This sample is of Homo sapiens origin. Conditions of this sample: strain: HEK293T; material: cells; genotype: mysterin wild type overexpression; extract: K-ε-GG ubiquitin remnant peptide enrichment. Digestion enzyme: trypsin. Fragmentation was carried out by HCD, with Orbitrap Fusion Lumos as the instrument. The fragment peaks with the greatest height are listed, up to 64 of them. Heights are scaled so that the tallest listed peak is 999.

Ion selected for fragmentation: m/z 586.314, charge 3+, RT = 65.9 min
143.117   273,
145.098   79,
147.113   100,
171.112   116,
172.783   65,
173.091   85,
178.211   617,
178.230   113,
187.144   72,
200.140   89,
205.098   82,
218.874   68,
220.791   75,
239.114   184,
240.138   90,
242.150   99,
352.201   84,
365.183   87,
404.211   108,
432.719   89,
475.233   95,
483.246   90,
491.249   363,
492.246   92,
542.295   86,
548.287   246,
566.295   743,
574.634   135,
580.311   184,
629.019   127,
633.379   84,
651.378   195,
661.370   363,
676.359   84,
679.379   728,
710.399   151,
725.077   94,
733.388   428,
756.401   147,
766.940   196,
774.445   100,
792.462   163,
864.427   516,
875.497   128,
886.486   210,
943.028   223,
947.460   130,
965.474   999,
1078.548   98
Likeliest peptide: HTIVDILTMK(+114.04)SQEK (0.99)
PTMs: a diglycine remnant of ubiquitin on K10
Elemental formula: C75H129N21O25S
Theoretical neutral mass: 1755.9189 Da
Explained intensity: 61%
Backbone bonds with an ion: 10 of 13
Taxon: Homo sapiens
Precursor neutral mass: 1755.920 Da
Fragment ions:
y1: 147.11
y3: 404.21
y4: 491.25
y5: 733.39
y6: 864.43
y6^2: 432.72
y7: 965.47
y7^2: 483.25
y8: 1078.55
b2: 239.11
b3: 352.20
b5: 566.30
b6: 679.38
b7: 792.46
y7-H2O: 947.46
b5-H2O: 548.29
b6-H2O: 661.37
b7-H2O: 774.45
b8-H2O: 875.50
precursor-H2O^3: 580.31
TMK(+114.04) internal: 475.23